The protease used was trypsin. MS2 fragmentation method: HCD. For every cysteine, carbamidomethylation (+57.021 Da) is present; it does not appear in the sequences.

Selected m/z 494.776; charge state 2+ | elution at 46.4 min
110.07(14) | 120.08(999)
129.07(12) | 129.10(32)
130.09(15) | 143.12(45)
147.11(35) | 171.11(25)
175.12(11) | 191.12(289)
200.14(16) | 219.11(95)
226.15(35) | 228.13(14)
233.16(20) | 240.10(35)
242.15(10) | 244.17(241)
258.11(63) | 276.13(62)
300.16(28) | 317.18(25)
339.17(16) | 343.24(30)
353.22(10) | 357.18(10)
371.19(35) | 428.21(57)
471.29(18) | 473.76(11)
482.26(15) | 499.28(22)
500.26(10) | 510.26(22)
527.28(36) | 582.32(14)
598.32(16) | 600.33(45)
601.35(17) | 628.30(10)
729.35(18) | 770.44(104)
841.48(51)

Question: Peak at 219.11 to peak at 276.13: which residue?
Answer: Difference 57.02, in line with glycine (G) (residue mass 57.02).

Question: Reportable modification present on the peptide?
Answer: No, none.

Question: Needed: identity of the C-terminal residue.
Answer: Lysine, written K.

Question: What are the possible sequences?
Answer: FAGLEQVPK
Certainty: 99%

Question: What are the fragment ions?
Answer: immonium F 120.08, int(AG) 129.07, y1-H2O 129.10, y1-NH3 130.09, int(GL-CO) 143.12, y1 147.11, int(GL) 171.11, a2 191.12, int(QV-CO) 200.14, b2 219.11, y2-H2O 226.15, int(QV) 228.13, int(EQ-H2O) 240.10, int(AGL) 242.15, y2 244.17, int(EQ) 258.11, b3 276.13, int(GLE) 300.16, int(EQV-H2O) 339.17, y3 343.24, int(EQV) 357.18, int(LEQ) 371.19, int(GLEQ) 428.21, y4 471.29, y5 600.33, b6-H2O 628.30, y7 770.44, y8 841.48

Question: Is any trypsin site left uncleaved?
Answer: No missed cleavages.

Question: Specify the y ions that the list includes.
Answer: y1, y2, y3, y4, y5, y7 and y8.

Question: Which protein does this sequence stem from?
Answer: Monocyte differentiation antigen CD14 (CD14, P08571), residues 285 to 293.

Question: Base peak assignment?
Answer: The ion immonium F gives the peak at m/z 120.08; it corresponds to the immonium ion of phenylalanine.